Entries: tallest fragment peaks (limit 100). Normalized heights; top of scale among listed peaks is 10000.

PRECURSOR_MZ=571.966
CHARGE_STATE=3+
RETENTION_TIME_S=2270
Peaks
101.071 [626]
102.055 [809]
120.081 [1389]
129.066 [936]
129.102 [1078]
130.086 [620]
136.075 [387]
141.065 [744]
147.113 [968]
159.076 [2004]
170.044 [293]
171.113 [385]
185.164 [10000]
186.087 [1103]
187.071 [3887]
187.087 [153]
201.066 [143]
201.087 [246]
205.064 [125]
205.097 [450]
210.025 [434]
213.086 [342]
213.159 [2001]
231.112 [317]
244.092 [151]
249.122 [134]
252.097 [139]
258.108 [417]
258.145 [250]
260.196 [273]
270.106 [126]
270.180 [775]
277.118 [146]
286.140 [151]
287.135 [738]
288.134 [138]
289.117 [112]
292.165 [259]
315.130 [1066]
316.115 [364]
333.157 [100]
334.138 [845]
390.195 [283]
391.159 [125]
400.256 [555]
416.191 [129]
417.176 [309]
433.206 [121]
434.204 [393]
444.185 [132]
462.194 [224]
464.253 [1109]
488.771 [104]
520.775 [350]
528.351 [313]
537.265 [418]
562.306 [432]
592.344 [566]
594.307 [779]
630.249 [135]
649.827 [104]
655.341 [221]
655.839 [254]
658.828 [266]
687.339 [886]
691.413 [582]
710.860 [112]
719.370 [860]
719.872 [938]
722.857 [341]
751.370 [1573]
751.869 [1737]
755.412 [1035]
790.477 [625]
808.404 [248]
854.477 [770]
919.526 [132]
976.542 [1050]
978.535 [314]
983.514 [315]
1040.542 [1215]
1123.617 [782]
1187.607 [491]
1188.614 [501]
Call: VIGAGEFGEVYKGM[+15.9949]LK
Estimated probability: 99%
Could also be: n/a
Formula: C78H124N18O23S; Calculated mass: 1712.8807 Da; Intensity explained: 87%; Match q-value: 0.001; Observed mass: 1712.876 Da; Order taken from the database: V1-I2, G13-M14
Annotation: int(GA-CO) = 101.07 | E immonium = 102.06 | F immonium = 120.08 | int(GA) = 129.07 | y1-H2O = 129.10 | y1-NH3 = 130.09 | Y immonium = 136.08 | y1 = 147.11 | int(GE-CO) = 159.08 | int(IG) = 171.11 | a2 = 185.16 | int(GAG) = 186.09 | int(GE) = 187.07 | int(GM[+15.9949]) = 205.06 | int(FG) = 205.10 | b2 = 213.16 | int(EF-CO) = 249.12 | int(AGE) = 258.11 | y2 = 260.20 | b3 = 270.18 | int(EF) = 277.12 | int(GEV) = 286.14 | int(YK) = 292.17 | int(GAGE) = 315.13 | int(KGM[+15.9949]) = 333.16 | int(GEF) = 334.14 | int(GEFG) = 391.16 | y4-CH4SO = 400.26 | int(FGEV) = 433.21 | y4 = 464.25 | y9^2 = 520.78 | y5-CH4SO = 528.35 | y10-CH4SO^2 = 562.31 | y5 = 592.34 | y10^2 = 594.31 | y11-H2O^2 = 649.83 | y12-CH4SO^2 = 655.34 | y12-CH4SO^2 M+1 = 655.84 | y11^2 = 658.83 | y12^2 = 687.34 | y6-CH4SO = 691.41 | y14-CH4SO^2 = 719.37 | y14-CH4SO^2 M+1 = 719.87 | y13^2 = 722.86 | y14^2 = 751.37 | y14^2 M+1 = 751.87 | y6 = 755.41 | y7-CH4SO = 790.48 | y7 = 854.48 | y8-CH4SO = 919.53 | y9-CH4SO = 976.54 | y8 = 983.51 | y9 = 1040.54 | y10-CH4SO = 1123.62 | y10 = 1187.61 | y10 M+1 = 1188.61

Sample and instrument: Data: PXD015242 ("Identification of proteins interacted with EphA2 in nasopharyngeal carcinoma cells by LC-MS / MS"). The sample was obtained from Homo sapiens. Recorded for this sample: strain: 5-8F nasopharyngeal carcinoma cell line; material: cell lysate; health: nasopharyngeal carcinoma; extract: anti-EphA2 co-immunoprecipitate, SDS-PAGE in-gel tryptic digest. The protease used was trypsin. Note that the data were acquired on Q Exactive with HCD fragmentation.